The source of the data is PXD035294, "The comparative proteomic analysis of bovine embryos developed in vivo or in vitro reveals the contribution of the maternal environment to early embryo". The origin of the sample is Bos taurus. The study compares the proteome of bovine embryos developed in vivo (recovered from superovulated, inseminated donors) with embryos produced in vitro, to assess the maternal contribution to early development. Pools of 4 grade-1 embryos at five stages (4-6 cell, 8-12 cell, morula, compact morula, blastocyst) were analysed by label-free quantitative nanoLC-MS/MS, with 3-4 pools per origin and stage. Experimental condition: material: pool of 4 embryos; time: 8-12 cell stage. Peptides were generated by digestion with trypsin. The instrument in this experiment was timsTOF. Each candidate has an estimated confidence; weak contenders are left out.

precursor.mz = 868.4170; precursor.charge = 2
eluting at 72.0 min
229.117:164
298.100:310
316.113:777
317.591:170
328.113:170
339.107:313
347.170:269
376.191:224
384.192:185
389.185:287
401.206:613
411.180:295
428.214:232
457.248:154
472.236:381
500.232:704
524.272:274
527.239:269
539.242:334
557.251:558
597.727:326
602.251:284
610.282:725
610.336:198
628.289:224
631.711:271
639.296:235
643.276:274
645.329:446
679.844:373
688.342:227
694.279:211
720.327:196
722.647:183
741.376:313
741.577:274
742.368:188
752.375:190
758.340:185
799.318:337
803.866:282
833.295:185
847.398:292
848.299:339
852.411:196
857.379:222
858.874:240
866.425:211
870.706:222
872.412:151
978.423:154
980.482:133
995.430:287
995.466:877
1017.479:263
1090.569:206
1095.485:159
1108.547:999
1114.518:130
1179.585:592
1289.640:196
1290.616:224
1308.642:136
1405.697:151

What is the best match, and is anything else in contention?
EADIQAIENEVEFTK - 0.99

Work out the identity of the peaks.
mz,ion
229.12,DI internal
298.10,b3-H2O
316.11,b3
411.18,b4-H2O
428.21,ADIQ internal
524.27,y4
539.24,b5-H2O
557.25,b5
610.28,b6-H2O
628.29,b6
645.33,y11-H2O++
741.38,b7
752.38,y6
852.41,b8-H2O
866.43,y7
978.42,y8-NH3
995.47,y8
1095.49,b10-H2O
1108.55,y9
1179.59,y10
1289.64,y11-H2O
1290.62,y11-NH3

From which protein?
non-specific serine/threonine protein kinase (SLK, G3X696), residues 511 to 525.

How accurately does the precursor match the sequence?
The calculated m/z comes out at 868.4229, for an error of -6.8 ppm.

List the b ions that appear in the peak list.
b3, b5, b6 and b7.